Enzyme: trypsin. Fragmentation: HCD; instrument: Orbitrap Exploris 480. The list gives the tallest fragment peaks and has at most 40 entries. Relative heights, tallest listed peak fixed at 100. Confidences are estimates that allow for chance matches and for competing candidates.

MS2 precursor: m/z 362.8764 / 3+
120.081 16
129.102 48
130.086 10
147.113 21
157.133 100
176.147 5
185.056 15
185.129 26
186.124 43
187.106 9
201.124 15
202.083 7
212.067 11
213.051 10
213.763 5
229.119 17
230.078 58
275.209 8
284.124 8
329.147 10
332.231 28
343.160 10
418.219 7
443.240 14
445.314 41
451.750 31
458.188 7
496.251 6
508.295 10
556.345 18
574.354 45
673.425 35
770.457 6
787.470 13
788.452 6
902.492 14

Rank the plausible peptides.
ALDNVELGKK
How sure: 99%
Other candidates: nothing close

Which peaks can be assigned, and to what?
ion	m/z
a2	157.133
int(DN)	230.078
y1-H2O	129.102
y5	574.354
int(GK)	186.124
y4	445.314
y6	673.425
y8^2+	451.750
y3	332.231
b2	185.129
y1	147.113
y5-H2O	556.345
int(LD)	229.119
int(LD-CO)	201.124
y8	902.492
y8-NH3^2+	443.240
y7	787.470
int(LDN)	343.160
y1-NH3	130.086
int(DNV)	329.147
y9^2+	508.295
y2	275.209
int(DN-CO)	202.083
int(DNVE)	458.188